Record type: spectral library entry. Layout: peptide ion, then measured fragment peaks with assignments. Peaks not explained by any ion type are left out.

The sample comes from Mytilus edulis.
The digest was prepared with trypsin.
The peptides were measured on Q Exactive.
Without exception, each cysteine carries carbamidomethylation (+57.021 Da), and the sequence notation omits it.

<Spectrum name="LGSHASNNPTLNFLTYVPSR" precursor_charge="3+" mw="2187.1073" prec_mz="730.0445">
<mz>171.112 175.118 215.138 228.133 234.123 262.116 342.177 359.203 375.200 391.181 395.204 426.233 458.276 466.241 481.226 481.726 537.766 621.336 667.315 668.332 668.822 677.329 722.382 763.348 764.335 781.357 835.466 961.448 979.458 982.530 1079.556 1096.575 1206.591 1209.666</mz>
<intensity>11 15 7 6 7 6 27 36 7 10 7 7 19 11 16 18 7 50 17 13 6 12 100 7 17 66 67 19 10 27 10 53 14 14</intensity>
<label>"b2" "y1" "TL internal" "LN internal" "NF-28 internal" "NF internal" "y3-17" "y3" "LNF internal" "b8^2+" "b4" "NPTL internal" "y4" "b5" "b10-18^2+" "b10-18^2+ iso1" "b11-18^2+" "y5" "b7" "b13-18^2+" "b13-17^2+" "b13^2+" "y6" "b8-18" "b8-17" "b8" "y7" "b10-18" "b10" "y8" "y9-17" "y9" "b12" "y10"</label>
</Spectrum>
Chance of being right: 0.99

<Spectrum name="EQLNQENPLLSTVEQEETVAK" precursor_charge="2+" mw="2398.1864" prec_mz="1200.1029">
<mz>218.149 228.133 240.096 243.108 258.107 324.226 353.180 371.190 372.149 418.262 485.238 595.284 676.350 724.328 725.306 839.358 933.443 936.411 1032.512 1133.570 1220.599 1333.686 1543.812 1657.861</mz>
<intensity>6 8 25 9 27 6 6 8 14 6 10 14 7 12 10 8 22 8 14 23 74 38 100 35</intensity>
<label>"y2" "LN internal" "b2-18" "NQ internal" "b2" "PLL internal" "b3-18" "b3" "NQE internal" "y4" "b4" "b5-18" "y6" "b6-18" "b6-17" "b7-17" "y8" "b8-17" "y9" "y10" "y11" "y12" "y14" "y15"</label>
</Spectrum>
Chance of being right: 0.99

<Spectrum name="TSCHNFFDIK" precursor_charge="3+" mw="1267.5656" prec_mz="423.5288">
<mz>110.071 120.080 129.102 130.086 133.043 147.112 161.091 242.185 260.196 375.229 385.127 410.172 412.137 499.169 522.299 783.401 920.462</mz>
<intensity>38 100 53 41 7 70 13 6 49 5 6 5 6 8 18 5 6</intensity>
<label>"imm. H" "imm. F" "y1-18" "y1-17" "imm. C(cam)" "y1" "a2" "y2-18" "y2" "y3" "SCH internal" "FFD internal" "CHN internal" "SCHN internal" "y4" "y6" "y7"</label>
</Spectrum>
Chance of being right: 0.99

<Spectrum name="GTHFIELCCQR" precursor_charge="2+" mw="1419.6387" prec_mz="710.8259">
<mz>101.071 102.055 110.071 120.081 158.092 159.076 175.118 239.112 243.132 257.138 268.138 278.123 285.134 286.146 296.134 303.174 415.207 443.203 446.181 528.290 556.287 606.210 623.236 631.792 719.291 736.317 865.362 978.445 1125.517 1262.572</mz>
<intensity>4 13 87 10 3 3 26 3 4 17 4 14 26 3 63 4 14 24 5 3 4 3 20 26 3 35 63 100 95 3</intensity>
<label>"imm. Q" "imm. E" "imm. H" "imm. F" "y1-17" "b2" "y1" "TH internal" "IE internal" "HF-28 internal" "a3" "b3-18" "HF internal" "y2-17" "b3" "y2" "a4" "b4" "y3-17" "a5" "b5" "y4-17" "y4" "y9^2+" "y5-17" "y5" "y6" "y7" "y8" "y9"</label>
</Spectrum>
Chance of being right: 0.99

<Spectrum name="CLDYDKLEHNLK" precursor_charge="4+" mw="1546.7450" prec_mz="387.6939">
<mz>110.071 129.102 130.086 133.043 136.075 147.112 244.128 246.126 249.097 251.102 260.197 267.109 274.121 279.097 357.214 374.238 381.151 383.193 441.262 490.264 494.235 498.780 511.297 580.307 580.812 622.326 623.316 637.820 640.340 753.425</mz>
<intensity>42 100 38 30 85 48 16 71 11 91 27 12 21 14 13 30 11 6 17 13 16 22 34 12 14 18 13 14 33 42</intensity>
<label>"imm. H" "y1-18" "y1-17" "a1" "imm. Y" "y1" "DK internal" "a2" "EH-18 internal" "DY-28 internal" "y2" "EH internal" "b2" "DY internal" "y3-17" "y3" "EHN internal" "p-18^4+" "y7^2+" "y8-17^2+" "LEHN internal" "y8^2+" "y4" "y9^2+" "y9^2+ iso1" "y5-18" "y5-17" "y10^2+" "y5" "y6"</label>
</Spectrum>
Chance of being right: 0.99

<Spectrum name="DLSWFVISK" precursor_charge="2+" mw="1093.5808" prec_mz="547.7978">
<mz>84.081 86.097 88.040 120.081 129.102 147.113 159.091 201.123 213.161 219.149 229.118 234.145 246.123 247.144 274.119 334.154 347.227 421.187 433.220 446.297 484.217 520.253 593.367 779.440 866.474</mz>
<intensity>9 38 2 17 11 9 14 100 2 5 14 17 7 7 19 9 16 24 2 7 2 6 17 6 15</intensity>
<label>"imm. K-17" "imm. L/I" "a1" "imm. F" "y1-18" "y1" "imm. W" "a2" "VI internal" "FV-28 internal" "b2" "y2" "SW-28 internal" "FV internal" "SW internal" "WF internal" "y3" "SWF internal" "WFV internal" "y4" "b4-18" "SWFV internal" "y5" "y6" "y7"</label>
</Spectrum>
Chance of being right: 0.99